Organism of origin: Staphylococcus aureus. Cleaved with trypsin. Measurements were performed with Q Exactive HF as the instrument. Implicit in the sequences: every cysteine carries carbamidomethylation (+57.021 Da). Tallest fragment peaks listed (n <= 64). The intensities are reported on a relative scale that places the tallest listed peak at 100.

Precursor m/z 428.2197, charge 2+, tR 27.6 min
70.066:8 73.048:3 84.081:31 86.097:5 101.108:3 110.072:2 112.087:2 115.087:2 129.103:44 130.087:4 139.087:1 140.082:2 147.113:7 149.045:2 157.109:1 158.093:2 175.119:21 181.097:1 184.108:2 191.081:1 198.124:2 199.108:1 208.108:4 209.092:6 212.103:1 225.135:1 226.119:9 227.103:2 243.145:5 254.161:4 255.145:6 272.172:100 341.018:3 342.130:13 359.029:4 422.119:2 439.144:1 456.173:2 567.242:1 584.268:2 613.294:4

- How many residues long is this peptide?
  7 residues.

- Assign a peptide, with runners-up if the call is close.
  KNPEDPR, probability 95%

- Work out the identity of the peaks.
  175.119 y1, 272.172 y2, 613.294 y5, 243.145 b2, 584.268 b5, 157.109 y1-H2O, 158.093 y1-NH3, 254.161 y2-H2O, 255.145 y2-NH3, 225.135 b2-H2O, 226.119 b2-NH3, 567.242 b5-NH3, 101.108 a1, 184.108 int NP-CO, 199.108 int PE-CO, 209.092 int PE-H2O, 212.103 int NP, 227.103 int PE, 342.130 int PED, 456.173 int NPED, 70.066 immonium P, 84.081 immonium K-NH3, 112.087 immonium R-NH3

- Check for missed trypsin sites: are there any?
  Yes: after K1 (1 in all).

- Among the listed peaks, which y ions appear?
  y1, y2 and y5.

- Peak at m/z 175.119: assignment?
  Peak m/z 175.119 -> y1: the last residue (R), charge 1+.

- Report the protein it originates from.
  Lysine--tRNA ligase (lysS, Q53638), residues 394 to 400; it is shared, with other genes numbering 2.